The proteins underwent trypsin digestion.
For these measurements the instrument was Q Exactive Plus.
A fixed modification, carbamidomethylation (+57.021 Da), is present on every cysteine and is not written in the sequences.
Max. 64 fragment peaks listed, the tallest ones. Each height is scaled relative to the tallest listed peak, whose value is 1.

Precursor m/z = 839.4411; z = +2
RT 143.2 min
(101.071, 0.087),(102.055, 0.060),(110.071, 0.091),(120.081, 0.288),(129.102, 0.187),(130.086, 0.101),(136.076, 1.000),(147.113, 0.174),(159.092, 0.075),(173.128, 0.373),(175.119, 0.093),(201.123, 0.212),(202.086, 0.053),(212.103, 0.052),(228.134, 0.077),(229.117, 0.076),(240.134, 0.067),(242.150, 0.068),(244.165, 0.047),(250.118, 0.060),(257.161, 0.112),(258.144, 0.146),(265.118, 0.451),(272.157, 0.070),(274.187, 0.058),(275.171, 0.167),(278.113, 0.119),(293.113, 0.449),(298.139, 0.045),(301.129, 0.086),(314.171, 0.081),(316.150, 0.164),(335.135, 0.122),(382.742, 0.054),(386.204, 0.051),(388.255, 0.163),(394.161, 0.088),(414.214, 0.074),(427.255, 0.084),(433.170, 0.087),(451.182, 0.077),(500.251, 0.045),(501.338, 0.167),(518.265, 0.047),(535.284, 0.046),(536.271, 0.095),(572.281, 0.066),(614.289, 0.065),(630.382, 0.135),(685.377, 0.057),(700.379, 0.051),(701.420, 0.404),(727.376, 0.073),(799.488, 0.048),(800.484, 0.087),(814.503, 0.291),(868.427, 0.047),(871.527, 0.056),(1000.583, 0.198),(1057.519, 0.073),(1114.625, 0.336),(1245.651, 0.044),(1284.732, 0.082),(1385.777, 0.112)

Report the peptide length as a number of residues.
The peptide has 14 residues.

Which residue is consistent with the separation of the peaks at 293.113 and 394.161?
With a residue mass of 101.048, threonine (T) matches the gap of 101.048.

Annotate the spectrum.
y1 = 147.11; y2 = 275.17; y3 = 388.26; y4 = 501.34; y5 = 630.38; y6 = 701.42; y7 = 814.50; y8 = 1000.58; y9 = 1114.63; y11 = 1284.73; y12 = 1385.78; b2 = 293.11; b3 = 394.16; b4 = 451.18; y1-H2O = 129.10; y1-NH3 = 130.09; y2-H2O = 257.16; y2-NH3 = 258.14; b4-H2O = 433.17; a2 = 265.12; int(IN) = 228.13; int(LQ) = 242.15; int(NW) = 301.13; int(IAE) = 314.17; int(TGIN) = 386.20; int(INW) = 414.21; int(IAEL) = 427.26; int(WIAE) = 500.25; imm. Q = 101.07; imm. E = 102.06; imm. Y = 136.08; imm. W = 159.09

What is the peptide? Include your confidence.
YETGINWIAELLQK
Estimated probability: 99%
Other candidates: nothing close

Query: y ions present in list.
y1, y2, y3, y4, y5, y6, y7, y8, y9, y11 and y12.